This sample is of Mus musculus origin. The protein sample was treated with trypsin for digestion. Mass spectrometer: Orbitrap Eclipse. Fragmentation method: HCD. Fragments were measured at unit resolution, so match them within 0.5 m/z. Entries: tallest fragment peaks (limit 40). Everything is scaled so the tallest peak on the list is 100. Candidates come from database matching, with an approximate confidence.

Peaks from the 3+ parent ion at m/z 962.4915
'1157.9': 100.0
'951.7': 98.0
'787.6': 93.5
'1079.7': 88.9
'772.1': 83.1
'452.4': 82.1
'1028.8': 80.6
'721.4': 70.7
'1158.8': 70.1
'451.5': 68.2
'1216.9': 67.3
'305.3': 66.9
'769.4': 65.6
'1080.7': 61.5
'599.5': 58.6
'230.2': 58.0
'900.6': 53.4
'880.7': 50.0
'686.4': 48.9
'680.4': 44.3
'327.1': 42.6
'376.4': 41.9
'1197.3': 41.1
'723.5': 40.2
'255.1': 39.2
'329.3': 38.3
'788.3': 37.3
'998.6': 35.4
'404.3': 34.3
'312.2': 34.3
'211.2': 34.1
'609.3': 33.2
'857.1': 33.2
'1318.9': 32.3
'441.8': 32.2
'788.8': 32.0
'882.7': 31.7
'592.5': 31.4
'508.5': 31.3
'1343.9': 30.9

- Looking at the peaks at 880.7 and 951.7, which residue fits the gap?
  It works out to 71.0, which fits alanine (A) (residue mass 71.0).

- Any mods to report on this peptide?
  Yes. Modification list: a TMTpro tag on the N-terminus.

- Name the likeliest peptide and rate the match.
  (+304.21)-FFSTLQEWPQTHQASISYTGPR, high

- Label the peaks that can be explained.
  329.3: y_3 | 452.4: b_1 | 599.5: b_2 | 609.3: y_11++ | 680.4: y_6 | 686.4: b_3 | 723.5: y_13++ | 772.1: y_14++ | 787.6: b_4 | 880.7: y_8 | 900.6: b_5 | 951.7: y_9 | 1028.8: b_6 | 1079.7: y_10 | 1080.7: y_10 M+1 | 1157.9: b_7 | 1158.8: b_7 M+1 | 1216.9: y_11 | 1343.9: b_8

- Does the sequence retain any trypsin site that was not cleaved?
  The peptide contains none.

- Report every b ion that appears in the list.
  b1, b2, b3, b4, b5, b6, b7 and b8.

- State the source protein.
  Acylglycerol kinase, mitochondrial (Agk, Q9ESW4), residues 237 to 258.